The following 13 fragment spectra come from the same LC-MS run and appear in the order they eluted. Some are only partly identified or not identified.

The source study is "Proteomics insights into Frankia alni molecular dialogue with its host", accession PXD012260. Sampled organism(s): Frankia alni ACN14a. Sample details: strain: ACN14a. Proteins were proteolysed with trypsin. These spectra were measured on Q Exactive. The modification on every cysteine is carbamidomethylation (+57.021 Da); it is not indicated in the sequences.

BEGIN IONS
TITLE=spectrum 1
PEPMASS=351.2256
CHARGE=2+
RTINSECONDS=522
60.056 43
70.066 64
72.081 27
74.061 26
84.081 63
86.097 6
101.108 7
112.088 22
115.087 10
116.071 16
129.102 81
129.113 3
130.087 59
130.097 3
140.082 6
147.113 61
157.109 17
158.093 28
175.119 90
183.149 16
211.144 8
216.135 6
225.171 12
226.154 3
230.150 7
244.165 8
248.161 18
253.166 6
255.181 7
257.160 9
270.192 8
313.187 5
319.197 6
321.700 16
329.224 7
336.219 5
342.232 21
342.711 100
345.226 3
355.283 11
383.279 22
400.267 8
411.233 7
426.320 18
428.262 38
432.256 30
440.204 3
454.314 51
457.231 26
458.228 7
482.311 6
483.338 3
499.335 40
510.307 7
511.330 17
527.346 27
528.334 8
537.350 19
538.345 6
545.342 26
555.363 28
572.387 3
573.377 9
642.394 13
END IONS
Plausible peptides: unidentified

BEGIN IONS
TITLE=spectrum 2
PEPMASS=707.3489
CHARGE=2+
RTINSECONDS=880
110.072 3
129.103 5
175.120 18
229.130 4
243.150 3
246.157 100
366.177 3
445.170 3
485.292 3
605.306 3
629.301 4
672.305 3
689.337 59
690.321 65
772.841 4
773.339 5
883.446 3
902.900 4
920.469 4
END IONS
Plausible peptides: unknown

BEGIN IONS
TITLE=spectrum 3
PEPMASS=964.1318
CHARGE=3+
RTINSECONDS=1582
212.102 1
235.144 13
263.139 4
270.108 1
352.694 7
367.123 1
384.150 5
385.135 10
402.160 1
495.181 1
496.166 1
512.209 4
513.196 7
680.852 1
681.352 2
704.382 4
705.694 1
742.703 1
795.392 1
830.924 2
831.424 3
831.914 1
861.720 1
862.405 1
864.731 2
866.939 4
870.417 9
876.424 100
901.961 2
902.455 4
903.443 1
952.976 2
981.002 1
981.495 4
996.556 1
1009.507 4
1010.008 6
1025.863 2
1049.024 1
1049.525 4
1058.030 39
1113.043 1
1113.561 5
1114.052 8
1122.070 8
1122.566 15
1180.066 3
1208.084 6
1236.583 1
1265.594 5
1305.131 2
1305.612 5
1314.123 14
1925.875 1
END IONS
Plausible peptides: unidentified

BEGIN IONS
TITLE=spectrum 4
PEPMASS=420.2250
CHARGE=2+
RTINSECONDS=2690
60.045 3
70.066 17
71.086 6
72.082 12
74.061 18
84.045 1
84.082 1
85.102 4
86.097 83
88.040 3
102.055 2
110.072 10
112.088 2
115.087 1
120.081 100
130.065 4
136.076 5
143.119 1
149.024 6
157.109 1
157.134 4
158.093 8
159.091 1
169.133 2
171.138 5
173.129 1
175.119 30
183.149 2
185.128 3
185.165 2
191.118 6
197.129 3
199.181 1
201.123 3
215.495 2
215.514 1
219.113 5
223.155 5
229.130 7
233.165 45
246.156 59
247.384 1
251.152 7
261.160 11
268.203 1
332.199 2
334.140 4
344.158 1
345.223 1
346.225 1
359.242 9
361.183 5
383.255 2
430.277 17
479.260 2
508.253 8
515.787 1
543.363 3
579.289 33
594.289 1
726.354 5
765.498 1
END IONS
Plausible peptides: unknown

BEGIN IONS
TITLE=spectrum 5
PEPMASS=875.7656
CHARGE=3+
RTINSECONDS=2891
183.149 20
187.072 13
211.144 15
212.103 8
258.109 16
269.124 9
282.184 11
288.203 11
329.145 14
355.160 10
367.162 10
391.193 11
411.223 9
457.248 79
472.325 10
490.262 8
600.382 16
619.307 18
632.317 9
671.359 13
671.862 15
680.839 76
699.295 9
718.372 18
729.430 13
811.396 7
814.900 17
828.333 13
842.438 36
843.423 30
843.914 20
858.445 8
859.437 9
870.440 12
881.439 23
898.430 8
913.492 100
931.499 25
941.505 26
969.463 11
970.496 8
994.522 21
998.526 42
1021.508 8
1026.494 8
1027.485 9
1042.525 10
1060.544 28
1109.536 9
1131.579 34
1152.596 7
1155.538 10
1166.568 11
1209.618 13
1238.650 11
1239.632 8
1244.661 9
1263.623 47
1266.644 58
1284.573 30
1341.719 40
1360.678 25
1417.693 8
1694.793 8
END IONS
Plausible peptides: unknown
A peptide near this m/z would explain some peaks: IRLSGEGEVGPGGGPPGDLYVEVSER (3+), giving 391.19 y3, 490.26 y4, 619.31 y5, 718.37 y6, 842.44 b8, 881.44 y7, 941.51 b9, 994.52 y8, 998.53 b10, 1152.60 b12, 1166.57 y10, 1209.62 b13, 1263.62 y11, 1266.64 b14, 1360.68 y12, 1417.69 y13

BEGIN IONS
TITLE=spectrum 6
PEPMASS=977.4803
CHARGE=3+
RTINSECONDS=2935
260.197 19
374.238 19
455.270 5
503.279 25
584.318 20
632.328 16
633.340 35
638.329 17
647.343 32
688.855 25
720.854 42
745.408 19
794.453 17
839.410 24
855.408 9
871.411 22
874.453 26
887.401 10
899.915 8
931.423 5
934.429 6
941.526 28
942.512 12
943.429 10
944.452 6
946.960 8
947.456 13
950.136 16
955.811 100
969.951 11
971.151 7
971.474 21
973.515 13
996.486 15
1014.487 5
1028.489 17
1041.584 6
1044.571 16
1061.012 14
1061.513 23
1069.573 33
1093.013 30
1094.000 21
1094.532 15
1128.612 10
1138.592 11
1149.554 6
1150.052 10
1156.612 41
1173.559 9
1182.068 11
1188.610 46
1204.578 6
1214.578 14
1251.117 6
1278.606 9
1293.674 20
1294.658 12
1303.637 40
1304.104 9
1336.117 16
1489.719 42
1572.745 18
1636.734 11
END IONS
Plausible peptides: not identified

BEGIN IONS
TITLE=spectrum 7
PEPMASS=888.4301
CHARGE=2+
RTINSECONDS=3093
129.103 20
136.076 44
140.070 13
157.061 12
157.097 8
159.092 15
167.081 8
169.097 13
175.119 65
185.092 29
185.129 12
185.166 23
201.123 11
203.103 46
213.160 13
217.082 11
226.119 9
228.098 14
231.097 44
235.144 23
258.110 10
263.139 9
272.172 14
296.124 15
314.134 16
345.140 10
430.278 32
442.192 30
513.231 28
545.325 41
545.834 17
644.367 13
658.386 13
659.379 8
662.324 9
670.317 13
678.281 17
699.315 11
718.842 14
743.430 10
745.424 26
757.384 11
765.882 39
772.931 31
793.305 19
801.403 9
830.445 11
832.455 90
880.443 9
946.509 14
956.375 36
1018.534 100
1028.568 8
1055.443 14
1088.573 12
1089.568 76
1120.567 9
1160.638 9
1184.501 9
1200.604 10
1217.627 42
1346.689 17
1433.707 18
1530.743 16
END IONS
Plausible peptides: not identified

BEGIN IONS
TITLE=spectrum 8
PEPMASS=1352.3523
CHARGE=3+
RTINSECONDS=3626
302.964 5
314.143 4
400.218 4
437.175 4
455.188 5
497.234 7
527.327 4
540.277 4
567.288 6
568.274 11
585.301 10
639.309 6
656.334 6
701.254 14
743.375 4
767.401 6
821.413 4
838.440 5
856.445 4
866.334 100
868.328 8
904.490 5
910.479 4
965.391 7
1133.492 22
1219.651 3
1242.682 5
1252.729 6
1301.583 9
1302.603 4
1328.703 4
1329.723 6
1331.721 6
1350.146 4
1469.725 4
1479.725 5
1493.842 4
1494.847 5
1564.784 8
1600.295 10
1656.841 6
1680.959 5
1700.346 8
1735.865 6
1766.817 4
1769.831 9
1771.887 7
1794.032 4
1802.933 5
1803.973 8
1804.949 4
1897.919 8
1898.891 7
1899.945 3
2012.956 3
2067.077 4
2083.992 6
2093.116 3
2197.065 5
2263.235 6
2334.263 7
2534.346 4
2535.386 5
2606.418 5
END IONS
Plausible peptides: unassigned

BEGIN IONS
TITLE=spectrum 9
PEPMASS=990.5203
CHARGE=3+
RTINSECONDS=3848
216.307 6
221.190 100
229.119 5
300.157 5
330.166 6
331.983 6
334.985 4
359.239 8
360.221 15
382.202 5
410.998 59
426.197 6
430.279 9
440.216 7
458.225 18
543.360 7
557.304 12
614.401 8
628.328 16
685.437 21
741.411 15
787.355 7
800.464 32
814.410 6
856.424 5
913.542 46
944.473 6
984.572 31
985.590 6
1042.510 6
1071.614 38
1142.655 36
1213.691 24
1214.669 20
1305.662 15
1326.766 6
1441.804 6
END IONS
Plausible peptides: no confident match

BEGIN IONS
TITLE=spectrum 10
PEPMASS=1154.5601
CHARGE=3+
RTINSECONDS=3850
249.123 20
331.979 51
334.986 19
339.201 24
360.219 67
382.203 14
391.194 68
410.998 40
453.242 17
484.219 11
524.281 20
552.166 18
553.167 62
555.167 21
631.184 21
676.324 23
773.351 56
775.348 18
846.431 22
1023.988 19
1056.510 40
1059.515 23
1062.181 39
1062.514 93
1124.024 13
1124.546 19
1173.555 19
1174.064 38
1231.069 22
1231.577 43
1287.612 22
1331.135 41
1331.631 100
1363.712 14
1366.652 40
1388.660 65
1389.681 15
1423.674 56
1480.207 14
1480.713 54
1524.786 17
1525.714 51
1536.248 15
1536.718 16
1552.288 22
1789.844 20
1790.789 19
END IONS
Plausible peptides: no reliable match

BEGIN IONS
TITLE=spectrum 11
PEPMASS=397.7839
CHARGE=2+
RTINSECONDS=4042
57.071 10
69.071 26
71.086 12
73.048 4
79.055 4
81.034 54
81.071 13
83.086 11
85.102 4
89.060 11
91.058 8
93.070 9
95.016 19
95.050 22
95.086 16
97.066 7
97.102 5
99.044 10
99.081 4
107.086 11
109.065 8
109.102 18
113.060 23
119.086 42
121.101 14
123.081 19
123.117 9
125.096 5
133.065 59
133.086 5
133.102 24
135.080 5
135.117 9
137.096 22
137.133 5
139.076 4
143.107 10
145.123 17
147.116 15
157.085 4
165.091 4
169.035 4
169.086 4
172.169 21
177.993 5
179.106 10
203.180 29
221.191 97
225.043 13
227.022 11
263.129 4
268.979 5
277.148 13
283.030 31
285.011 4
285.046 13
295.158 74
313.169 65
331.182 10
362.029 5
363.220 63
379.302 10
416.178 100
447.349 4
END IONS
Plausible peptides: no peptide assigned

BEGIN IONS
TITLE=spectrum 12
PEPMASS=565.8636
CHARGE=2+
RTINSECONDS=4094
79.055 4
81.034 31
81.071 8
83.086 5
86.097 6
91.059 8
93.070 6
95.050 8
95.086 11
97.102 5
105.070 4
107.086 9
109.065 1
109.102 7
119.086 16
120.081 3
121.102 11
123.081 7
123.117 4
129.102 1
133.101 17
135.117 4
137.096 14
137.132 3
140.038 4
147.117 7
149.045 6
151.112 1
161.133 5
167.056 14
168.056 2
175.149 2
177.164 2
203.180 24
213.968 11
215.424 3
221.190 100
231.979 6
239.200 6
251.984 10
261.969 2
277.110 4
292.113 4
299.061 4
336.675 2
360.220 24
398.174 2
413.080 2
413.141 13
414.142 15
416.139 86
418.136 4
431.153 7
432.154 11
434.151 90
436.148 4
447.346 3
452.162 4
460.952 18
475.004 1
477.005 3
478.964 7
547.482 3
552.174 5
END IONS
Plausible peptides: not identified

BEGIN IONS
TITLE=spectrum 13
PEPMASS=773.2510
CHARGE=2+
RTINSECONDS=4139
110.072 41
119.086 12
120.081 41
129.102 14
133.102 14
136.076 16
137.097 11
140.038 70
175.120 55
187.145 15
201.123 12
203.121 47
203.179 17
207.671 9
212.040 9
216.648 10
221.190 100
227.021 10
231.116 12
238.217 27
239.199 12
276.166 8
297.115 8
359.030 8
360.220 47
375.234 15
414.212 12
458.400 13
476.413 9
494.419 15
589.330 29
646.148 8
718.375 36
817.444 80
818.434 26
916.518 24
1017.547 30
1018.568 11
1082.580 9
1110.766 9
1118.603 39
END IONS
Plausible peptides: unassigned
A peptide near this m/z would explain some peaks: MVESLQISAQLTTVVEVDVTR (3+), giving 175.12 y1, 231.12 b2, 276.17 y2, 375.23 y3, 589.33 y5, 718.38 y6, 817.44 y7, 1118.60 y10